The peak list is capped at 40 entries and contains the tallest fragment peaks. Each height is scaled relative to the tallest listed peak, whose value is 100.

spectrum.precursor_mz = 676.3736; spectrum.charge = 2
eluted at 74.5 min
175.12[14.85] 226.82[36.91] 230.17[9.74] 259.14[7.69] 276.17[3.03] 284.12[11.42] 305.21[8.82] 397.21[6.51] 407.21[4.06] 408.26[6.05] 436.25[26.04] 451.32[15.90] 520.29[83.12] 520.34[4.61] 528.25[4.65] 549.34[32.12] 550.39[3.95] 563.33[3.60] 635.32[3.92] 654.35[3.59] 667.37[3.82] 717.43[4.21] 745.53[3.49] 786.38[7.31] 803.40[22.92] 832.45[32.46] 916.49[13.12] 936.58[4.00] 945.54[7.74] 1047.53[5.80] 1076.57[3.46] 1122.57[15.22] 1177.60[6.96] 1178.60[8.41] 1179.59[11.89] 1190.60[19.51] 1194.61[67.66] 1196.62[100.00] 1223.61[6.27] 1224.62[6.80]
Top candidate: [+304.2071]-MLPADLMTR [confident]
Modified residues: a TMTpro tag on the N-terminus; Molecular formula: C52[13C]7H103N13[15N]2O16S2; Neutral mass: 1350.733 Da
Matched peaks: {"y1": 175.12, "y2": 276.17, "y3": 407.21, "y4": 520.29, "y5": 635.32, "y7": 803.40, "y8": 916.49, "b1": 436.25, "b2": 549.34, "b4": 717.43, "b5": 832.45, "b6": 945.54, "b7": 1076.57, "y2-NH3": 259.14, "y7-NH3": 786.38, "a1": 408.26, "parent-H2O^2": 667.37, "internal PAD": 284.12, "internal LPAD": 397.21, "internal PADLM": 528.25, "tag ion": 305.21}

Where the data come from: Digest: trypsin. The spectra were recorded on Orbitrap Fusion Lumos.